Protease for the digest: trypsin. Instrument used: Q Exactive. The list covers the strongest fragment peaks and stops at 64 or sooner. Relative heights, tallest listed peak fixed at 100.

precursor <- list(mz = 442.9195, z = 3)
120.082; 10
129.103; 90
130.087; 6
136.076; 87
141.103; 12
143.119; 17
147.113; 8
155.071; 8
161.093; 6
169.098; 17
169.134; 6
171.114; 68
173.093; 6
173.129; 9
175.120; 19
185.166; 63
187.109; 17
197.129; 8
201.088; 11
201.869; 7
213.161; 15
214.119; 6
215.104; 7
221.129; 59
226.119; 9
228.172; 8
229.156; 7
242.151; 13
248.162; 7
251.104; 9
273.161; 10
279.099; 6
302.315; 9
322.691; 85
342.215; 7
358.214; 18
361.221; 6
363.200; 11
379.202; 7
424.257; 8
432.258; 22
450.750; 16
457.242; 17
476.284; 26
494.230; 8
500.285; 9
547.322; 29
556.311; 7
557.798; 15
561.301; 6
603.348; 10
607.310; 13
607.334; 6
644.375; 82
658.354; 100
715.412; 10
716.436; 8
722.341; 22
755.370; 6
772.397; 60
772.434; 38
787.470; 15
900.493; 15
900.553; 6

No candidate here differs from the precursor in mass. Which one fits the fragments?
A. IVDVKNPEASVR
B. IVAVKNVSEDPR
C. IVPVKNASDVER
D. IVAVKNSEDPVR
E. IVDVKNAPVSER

A
Matched b and y ions stand at 12 for A, 4 for B, 4 for C, 4 for D and 9 for E.

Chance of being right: 99%
What each peak is: y1 +R at 175.120 | y3 +SV at 361.221 | y4 +A at 432.258 | y5 +E at 561.301 | y6 +P at 658.354 | y7 +N at 772.397 | y8 +K at 900.493 | y8(2+) at 450.750 | y9(2+) +V at 500.285 | y10(2+) +D at 557.798 | y11(2+) +V at 607.334 | b2 +IV at 213.161 | y7-NH3 at 755.370 | a2 at 185.166 | internal-VKN at 342.215 | internal-DVKN at 457.242